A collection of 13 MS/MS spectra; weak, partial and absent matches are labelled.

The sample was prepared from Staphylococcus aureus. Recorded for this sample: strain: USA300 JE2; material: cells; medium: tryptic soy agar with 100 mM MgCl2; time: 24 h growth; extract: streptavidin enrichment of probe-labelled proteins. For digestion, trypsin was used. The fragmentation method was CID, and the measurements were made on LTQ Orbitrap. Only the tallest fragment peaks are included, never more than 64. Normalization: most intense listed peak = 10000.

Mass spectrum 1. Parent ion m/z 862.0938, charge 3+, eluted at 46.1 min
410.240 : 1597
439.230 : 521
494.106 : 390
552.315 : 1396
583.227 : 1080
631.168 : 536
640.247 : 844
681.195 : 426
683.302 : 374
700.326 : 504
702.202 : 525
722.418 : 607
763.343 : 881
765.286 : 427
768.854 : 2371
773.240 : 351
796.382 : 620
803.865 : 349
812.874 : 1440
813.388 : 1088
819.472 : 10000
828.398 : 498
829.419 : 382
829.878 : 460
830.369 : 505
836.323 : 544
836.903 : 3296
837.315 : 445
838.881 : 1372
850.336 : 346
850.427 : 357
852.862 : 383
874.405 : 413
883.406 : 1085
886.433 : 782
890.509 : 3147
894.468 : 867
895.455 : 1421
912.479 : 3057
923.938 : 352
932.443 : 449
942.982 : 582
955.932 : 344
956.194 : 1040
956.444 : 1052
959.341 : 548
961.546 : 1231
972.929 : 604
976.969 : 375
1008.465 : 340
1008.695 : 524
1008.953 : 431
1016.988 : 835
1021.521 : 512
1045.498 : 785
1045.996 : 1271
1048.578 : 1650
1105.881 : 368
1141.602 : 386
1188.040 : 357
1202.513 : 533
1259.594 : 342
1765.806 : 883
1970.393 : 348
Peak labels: y3 +TYR 439.23 | y4 +L 552.32 | y6 +GI 722.42 | y7 +P 819.47 | y7++ 410.24 | y8 +A 890.51 | y9 +A 961.55 | y10 +S 1048.58 | y15++ 836.90 | y16++ +V 886.43 | y17++ +L 942.98 | b7 700.33 | b9 +LV 912.48 | b12 +SEM 1259.59 | b17 1765.81 | y15-NH3++ 828.40 | b7-NH3 683.30 | b8-NH3 796.38 | b9-H2O 894.47 | b9-NH3 895.46
Peptide candidates:
- VNNDGSILVSEMNYSAAPGILTYR: 90%

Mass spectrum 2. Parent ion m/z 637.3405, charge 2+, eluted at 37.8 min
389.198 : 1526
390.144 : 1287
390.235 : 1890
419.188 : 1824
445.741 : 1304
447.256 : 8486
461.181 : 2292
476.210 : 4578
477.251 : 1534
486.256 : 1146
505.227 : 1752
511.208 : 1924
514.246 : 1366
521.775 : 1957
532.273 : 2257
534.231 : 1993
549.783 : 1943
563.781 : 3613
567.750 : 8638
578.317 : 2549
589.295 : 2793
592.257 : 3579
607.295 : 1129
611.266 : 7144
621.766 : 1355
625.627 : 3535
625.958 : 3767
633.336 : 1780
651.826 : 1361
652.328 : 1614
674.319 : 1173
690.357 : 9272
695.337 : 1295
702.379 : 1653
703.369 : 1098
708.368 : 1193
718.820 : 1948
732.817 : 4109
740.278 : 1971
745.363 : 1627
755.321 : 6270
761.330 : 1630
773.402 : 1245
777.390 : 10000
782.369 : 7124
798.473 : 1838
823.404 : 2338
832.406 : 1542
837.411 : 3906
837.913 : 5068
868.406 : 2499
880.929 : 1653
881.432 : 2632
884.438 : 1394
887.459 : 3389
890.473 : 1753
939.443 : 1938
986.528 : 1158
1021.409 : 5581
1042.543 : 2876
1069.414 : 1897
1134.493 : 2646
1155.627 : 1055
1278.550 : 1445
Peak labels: y3 +EDR 419.19 | y4 +G 476.21 | y5 +L 589.30 | y6 +I 702.38 | y8 +NA 887.46 | y9 +V 986.53 | b8 798.47
Peptide candidates:
- SSLVNAILGEDR: 90%

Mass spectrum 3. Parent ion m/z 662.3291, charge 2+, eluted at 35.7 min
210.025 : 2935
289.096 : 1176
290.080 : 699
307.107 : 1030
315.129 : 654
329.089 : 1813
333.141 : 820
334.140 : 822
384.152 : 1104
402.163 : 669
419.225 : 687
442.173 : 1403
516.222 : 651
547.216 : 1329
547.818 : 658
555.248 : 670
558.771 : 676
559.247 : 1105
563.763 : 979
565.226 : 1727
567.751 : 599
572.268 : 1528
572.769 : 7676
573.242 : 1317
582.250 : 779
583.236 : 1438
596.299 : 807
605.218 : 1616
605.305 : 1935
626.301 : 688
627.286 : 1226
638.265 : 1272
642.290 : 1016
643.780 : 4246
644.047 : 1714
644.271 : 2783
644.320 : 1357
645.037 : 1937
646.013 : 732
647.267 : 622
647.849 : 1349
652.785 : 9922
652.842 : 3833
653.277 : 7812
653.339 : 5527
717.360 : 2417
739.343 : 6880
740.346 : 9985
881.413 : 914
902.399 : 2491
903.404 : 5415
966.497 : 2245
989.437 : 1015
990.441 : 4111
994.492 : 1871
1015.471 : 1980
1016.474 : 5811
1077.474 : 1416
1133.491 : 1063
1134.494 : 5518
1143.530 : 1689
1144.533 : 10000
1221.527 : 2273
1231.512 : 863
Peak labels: y8 966.50
Peptide candidates:
- IDEPTLEMTFK: 60%

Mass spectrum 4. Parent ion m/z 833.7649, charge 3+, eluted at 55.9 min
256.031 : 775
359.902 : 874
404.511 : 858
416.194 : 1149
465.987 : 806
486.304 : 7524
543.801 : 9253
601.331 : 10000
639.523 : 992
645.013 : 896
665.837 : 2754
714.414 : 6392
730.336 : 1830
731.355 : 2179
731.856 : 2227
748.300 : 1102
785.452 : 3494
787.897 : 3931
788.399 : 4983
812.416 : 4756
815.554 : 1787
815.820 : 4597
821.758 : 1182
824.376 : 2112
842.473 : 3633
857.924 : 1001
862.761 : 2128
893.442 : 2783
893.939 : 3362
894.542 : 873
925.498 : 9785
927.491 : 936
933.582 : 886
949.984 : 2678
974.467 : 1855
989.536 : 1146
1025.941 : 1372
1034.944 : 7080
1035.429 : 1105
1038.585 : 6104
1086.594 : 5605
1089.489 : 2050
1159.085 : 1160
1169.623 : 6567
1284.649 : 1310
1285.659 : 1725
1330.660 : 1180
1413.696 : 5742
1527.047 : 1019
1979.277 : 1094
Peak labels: y4 486.30 | y5 +D 601.33 | y6 +L 714.41 | y7 +A 785.45 | y8 +G 842.47 | y9 +F 989.54 | y10 +P 1086.59 | y10++ 543.80 | y12 +DE 1330.66 | y12++ 665.84 | y13++ +M 731.36 | y14++ +L 787.90 | b8 812.42 | b9 +I 925.50 | b10 +L 1038.59 | b11 +M 1169.62 | b12 +D 1284.65 | b13 +E 1413.70 | y17-NH3++ 949.98 | y13++ 13C 731.86 | y14++ 13C 788.40 | b12 13C 1285.66
Peptide candidates:
- ALAAEQDIILMDEPFGALDPITR: 99%

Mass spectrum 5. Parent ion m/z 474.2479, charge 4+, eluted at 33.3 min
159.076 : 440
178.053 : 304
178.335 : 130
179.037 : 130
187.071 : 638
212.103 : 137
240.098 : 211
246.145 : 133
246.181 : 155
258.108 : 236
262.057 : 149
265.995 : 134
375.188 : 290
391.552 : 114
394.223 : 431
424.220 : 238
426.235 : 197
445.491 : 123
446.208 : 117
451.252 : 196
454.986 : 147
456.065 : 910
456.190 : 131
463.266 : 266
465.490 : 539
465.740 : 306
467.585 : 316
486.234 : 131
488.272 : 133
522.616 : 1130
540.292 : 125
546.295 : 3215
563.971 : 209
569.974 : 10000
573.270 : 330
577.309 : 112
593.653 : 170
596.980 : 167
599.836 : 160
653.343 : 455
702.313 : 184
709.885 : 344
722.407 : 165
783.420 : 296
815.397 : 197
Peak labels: y11++ 653.34 | y12++ +I 709.89 | y13++ +F 783.42 | y13+++ 522.62 | y14+++ +A 546.30 | y15+++ +A 569.97 | y16+++ +A 593.65 | y16++++ 445.49 | b2 +DA 187.07 | b3 +A 258.11 | b3-H2O 240.10 | a2 159.08
Peptide candidates:
- DAAAFIDEHHSDVLLIK: 90%

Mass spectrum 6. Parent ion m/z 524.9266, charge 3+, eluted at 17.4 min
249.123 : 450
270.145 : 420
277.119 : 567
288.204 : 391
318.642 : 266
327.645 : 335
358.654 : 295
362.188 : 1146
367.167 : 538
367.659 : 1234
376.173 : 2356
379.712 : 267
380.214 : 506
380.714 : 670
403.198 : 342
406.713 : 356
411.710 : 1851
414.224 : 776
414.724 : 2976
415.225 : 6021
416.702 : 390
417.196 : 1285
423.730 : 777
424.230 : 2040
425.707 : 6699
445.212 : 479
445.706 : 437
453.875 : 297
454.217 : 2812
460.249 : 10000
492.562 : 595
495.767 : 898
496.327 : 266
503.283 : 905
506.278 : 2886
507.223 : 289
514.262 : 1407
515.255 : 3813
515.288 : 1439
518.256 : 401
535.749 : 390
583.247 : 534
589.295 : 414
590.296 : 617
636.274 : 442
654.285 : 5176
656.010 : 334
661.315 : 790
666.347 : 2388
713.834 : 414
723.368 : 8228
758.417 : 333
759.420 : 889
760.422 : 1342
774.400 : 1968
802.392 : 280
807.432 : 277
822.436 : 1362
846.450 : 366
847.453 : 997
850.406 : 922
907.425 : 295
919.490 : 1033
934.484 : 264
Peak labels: y4 503.28 | y5 +Y 666.35 | y6 +G 723.37 | y6++ 362.19 | y7 +V 822.44 | y8 +P 919.49 | y8++ 460.25 | y9++ +A 495.77 | b5 583.25 | b6 +A 654.29 | b6++ 327.65 | b7++ +P 376.17 | b8 +V 850.41 | b8++ 425.71 | b9 +G 907.43 | b9++ 454.22 | b10++ +Y 535.75 | b13++ +ENI 713.83 | b6-H2O 636.27 | b6-H2O++ 318.64 | b7-H2O++ 367.17 | b7-NH3++ 367.66 | b8-H2O++ 416.70 | b8-NH3++ 417.20 | b9-H2O++ 445.21 | b9-NH3++ 445.71
Peptide candidates:
- TDHTQAPVGYENIK: 99%

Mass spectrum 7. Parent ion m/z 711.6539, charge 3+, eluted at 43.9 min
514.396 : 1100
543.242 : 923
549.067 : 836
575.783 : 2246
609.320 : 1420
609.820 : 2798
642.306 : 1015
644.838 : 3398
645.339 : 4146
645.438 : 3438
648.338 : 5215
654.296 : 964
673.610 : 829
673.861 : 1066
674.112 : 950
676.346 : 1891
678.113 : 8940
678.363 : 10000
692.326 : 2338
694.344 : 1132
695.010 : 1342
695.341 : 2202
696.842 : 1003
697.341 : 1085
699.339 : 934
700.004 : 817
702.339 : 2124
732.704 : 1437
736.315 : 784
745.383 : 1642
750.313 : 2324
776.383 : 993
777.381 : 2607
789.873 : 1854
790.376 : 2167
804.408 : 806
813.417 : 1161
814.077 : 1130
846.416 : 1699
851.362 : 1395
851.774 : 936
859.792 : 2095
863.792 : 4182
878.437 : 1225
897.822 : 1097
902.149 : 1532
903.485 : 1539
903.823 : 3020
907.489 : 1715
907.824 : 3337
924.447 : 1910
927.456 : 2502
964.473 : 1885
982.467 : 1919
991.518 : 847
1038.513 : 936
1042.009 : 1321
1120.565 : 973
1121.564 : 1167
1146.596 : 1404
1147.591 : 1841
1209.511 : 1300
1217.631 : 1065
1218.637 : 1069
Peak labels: y5 648.34 | y6 +E 777.38 | y7 +F 924.45 | y11++ 692.33 | b5 750.31 | b6 +T 851.36 | b9 +TQE 1209.51
Peptide candidates:
- YFEFYTTQEFEPQFEK: 90%

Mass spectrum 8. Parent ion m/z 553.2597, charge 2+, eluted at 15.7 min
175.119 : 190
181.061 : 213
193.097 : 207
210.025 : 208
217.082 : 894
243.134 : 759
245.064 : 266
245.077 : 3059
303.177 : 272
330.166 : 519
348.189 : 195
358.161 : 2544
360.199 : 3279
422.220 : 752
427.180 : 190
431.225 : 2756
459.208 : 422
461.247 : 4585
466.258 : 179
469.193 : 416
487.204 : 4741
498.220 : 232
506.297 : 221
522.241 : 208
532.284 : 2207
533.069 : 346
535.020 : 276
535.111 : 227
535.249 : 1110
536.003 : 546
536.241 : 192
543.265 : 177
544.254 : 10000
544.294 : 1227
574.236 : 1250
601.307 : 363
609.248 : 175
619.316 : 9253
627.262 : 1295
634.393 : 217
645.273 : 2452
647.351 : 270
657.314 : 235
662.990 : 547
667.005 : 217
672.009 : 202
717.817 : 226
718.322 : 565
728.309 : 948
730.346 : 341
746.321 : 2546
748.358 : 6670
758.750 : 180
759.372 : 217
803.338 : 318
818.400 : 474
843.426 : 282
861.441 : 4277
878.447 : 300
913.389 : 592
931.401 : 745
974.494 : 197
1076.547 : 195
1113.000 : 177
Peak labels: y1 +R 175.12 | y2 +Q 303.18 | y3 +G 360.20 | y4 +T 461.25 | y5 +A 532.28 | y6 +S 619.32 | y7 +E 748.36 | y8 +L 861.44 | y8++ 431.23 | b2 +DE 245.08 | b3 +L 358.16 | b4 +E 487.20 | b5 +S 574.24 | b6 +A 645.27 | b7 +T 746.32 | b8 +G 803.34 | b9 +Q 931.40 | y6-H2O 601.31 | y7-H2O 730.35 | y8-H2O 843.43 | y8-H2O++ 422.22 | b4-H2O 469.19 | b6-H2O 627.26 | b7-H2O 728.31 | b9-H2O 913.39 | a2 217.08 | a3 330.17 | a4 459.21 | a7 718.32 | precursor-H2O++ 544.25 | int. EL 243.13
Peptide candidates:
- DELESATGQR: 99%

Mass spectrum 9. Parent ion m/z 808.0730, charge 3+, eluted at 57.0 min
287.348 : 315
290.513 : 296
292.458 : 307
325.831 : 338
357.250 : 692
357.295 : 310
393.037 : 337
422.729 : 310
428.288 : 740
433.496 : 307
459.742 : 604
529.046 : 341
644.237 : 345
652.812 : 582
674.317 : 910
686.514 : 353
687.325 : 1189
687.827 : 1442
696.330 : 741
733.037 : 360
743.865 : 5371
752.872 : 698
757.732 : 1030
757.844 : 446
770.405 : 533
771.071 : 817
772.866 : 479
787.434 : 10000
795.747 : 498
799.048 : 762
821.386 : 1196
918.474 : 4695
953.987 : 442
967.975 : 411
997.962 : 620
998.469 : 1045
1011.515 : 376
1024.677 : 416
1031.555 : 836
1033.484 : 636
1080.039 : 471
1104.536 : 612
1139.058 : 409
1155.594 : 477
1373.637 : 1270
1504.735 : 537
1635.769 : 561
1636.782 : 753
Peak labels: y3 +PIK 357.25 | y4 +A 428.29 | y7 +PDF 787.43 | y8 +M 918.47 | y8++ 459.74 | y9 +L 1031.56 | y18++ 967.98 | b6 674.32 | b7 +F 821.39 | b10 +PSV 1104.54 | b14 1504.74 | b15 +M 1635.77 | y7-NH3 770.41 | b13-H2O 1373.64 | b15 13C 1636.78
Peptide candidates:
- ILC[Carbamidomethyl]TADFPSVAESLMPDFAPIK: 90%

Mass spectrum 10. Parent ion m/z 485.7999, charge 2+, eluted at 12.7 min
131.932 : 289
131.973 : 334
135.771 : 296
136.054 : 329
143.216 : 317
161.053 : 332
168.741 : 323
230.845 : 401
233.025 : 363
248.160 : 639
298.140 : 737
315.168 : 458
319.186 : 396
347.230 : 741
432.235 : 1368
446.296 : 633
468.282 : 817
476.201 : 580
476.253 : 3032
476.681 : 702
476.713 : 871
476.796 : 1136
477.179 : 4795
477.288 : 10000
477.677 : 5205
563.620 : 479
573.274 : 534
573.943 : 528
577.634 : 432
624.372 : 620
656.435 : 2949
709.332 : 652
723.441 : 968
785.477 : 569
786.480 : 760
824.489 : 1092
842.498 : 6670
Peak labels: y2 +TK 248.16 | y3 +V 347.23 | y4 +V 446.30 | y6 +PI 656.44 | y7 +E 785.48 | y8 +G 842.50 | b3 +KGE 315.17 | b6 +PIV 624.37 | b7 +V 723.44 | b8 +T 824.49 | b3-NH3 298.14 | precursor-H2O++ 476.80 | precursor-NH3++ 477.29
Peptide candidates:
- KGEPIVVTK: 99%

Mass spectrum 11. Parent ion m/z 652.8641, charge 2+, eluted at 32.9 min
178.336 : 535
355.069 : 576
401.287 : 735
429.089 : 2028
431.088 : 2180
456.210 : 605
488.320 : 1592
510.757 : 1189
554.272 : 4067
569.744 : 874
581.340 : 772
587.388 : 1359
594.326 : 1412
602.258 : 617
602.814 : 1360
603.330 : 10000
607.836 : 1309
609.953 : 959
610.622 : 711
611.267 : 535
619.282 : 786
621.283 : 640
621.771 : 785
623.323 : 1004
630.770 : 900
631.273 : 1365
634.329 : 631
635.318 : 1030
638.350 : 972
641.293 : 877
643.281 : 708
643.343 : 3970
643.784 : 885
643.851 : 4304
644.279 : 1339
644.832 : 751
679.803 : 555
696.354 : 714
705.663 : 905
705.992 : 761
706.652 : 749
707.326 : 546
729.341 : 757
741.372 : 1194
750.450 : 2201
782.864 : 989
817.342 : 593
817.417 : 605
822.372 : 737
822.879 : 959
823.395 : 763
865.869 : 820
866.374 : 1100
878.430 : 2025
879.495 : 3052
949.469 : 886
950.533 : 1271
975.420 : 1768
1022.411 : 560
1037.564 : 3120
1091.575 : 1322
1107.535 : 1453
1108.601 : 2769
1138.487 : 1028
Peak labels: y3 +LIR 401.29 | y4 +S 488.32 | y5 +V 587.39 | y6 +Y 750.45 | y7 +E 879.50 | y8 +A 950.53 | y9 +S 1037.56 | y10 +A 1108.60 | y11++ +P 603.33 | b8 817.42 | y10-NH3 1091.58 | y11-H2O++ 594.33 | int. PASAE 456.21
Peptide candidates:
- VPASAEYVSLIR: 99%

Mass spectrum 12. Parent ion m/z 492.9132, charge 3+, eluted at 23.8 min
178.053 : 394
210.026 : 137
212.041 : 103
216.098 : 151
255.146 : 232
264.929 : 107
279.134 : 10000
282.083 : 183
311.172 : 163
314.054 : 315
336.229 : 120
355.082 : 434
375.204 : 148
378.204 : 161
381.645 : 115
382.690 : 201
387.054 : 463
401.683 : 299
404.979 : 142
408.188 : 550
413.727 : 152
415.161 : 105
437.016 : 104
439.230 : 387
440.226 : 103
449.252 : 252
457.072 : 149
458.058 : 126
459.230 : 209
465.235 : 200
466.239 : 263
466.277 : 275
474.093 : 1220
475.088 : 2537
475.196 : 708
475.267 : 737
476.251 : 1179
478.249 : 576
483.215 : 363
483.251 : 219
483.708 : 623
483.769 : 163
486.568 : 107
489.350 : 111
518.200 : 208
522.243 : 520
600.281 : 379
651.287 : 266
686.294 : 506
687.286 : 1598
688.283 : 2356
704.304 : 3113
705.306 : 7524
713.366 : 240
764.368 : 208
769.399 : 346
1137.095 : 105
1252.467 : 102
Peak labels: y4 522.24 | y5 +E 651.29 | y6 +L 764.37 | y6++ 382.69 | y7++ +I 439.23 | b5 600.28 | b6 +I 713.37 | b7++ +L 413.73 | b8++ +E 478.25
Peptide candidates:
- KC[Carbamidomethyl]DPVILEPM[Oxidation]MK: 45%
- KC[Carbamidomethyl]DPVILEPMM[Oxidation]K: 40%

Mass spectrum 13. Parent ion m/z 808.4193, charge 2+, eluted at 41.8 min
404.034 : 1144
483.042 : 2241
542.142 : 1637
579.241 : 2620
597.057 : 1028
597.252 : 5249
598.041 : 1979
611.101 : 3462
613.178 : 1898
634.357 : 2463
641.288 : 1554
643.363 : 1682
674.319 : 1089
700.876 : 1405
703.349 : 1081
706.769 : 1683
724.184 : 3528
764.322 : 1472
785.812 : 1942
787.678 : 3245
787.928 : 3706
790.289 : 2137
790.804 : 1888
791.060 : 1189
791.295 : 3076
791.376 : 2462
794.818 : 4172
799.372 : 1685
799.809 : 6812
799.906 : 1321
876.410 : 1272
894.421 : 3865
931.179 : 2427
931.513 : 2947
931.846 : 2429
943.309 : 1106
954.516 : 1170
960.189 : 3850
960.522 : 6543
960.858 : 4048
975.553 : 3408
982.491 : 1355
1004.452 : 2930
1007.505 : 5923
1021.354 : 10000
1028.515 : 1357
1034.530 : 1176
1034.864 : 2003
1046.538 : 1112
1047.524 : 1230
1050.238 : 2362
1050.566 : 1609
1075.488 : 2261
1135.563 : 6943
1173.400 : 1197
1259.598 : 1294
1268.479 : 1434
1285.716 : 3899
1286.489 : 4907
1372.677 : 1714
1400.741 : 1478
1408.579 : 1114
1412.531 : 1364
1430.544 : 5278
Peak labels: y5 634.36 | y8 +DLI 975.55 | y11 +PNV 1285.72 | y11++ 643.36 | y12 +D 1400.74 | y12++ 700.88 | b6 641.29 | b9 +DLI 982.49 | b11 +NY 1259.60 | b12 +L 1372.68 | precursor-NH3++ 799.91
Peptide candidates:
- TNDPNVDLINYLPK: 90%